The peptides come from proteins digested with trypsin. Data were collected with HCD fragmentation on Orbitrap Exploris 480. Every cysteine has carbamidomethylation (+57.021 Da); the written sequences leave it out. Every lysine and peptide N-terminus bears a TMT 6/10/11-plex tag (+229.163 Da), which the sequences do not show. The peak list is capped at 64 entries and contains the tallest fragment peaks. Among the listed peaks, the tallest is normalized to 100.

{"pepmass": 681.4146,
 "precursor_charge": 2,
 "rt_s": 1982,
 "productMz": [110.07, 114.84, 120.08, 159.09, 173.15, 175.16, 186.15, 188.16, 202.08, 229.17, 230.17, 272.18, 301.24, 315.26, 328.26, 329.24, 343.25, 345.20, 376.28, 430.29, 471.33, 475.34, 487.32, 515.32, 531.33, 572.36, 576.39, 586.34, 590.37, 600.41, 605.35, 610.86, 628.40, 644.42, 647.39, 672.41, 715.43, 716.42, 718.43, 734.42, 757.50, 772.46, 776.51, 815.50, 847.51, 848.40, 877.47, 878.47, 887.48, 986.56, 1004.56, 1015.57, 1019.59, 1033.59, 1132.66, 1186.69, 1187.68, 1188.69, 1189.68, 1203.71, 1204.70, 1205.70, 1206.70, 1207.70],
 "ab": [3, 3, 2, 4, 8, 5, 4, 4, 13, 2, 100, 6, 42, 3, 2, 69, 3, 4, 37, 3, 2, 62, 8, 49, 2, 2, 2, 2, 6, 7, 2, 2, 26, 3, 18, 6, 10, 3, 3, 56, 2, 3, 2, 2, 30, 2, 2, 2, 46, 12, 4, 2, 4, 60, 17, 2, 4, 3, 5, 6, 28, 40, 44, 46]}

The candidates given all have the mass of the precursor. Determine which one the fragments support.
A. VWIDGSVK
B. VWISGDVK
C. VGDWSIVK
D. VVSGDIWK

B, sequence VWISGDVK.

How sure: 0.99
Peak identities: 230.17: tag ion, 329.24: b1, 475.34: y2, 1033.59: y7, 734.42: y5, 515.32: b2, 887.48: b6, 301.24: a1, 376.28: y1, 847.51: y6, 628.40: b3, 647.39: y4, 986.56: b7, 715.43: b4, 487.32: a2, 600.41: a3, 672.41: precursor-H2O++, 590.37: y3, 159.09: Imm-W, 772.46: b5, 716.42: y5-H2O, 1015.57: y7-H2O, 572.36: y3-H2O